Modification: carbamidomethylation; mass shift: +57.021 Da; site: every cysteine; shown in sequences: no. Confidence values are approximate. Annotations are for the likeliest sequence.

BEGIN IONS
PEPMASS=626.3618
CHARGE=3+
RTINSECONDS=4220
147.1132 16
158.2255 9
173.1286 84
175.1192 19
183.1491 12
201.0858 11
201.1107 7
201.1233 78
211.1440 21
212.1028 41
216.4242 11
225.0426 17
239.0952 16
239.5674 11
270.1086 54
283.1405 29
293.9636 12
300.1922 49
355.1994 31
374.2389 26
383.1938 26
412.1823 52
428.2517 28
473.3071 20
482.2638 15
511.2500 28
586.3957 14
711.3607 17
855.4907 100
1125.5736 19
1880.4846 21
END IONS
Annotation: 147.11 y1+ | 173.13 a2+ | 183.15 internal-IP-CO | 201.09 internal-AE | 201.12 b2+ | 211.14 internal-IP | 212.10 internal-PN | 270.11 internal-PGD | 283.14 internal-PNA | 300.19 b3+ | 374.24 y3+ | 383.19 internal-PGDI | 412.18 internal-PNAE | 428.25 y8++ | 473.31 y4+ | 482.26 internal-PGDIV | 511.25 internal-PNAEV | 586.40 y5+ | 855.49 y8+
Best match: TVVIPNAEVVPGDIVNLK, good
Molecular formula: C85H145N21O26 | Mass error: -1.8 ppm | Intensity explained: 79% | Backbone bonds with an ion: 7 of 17 | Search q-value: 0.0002 | Organism: Madurella mycetomatis | Observed mass: 1876.064 Da

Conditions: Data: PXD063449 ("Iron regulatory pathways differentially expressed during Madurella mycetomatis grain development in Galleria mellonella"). The material is from Madurella mycetomatis. Recorded for this sample: strain: MM55; material: mycelia; treatment: iron limitation; time: 7 days; medium: iron-deplete yeast nitrogen base with glucose and glutamine, pH 6.5; extract: SDS lysate, FASP tryptic digest. Enzymatic digestion was performed using trypsin. For these measurements the instrument was Q Exactive and fragmentation was done by HCD.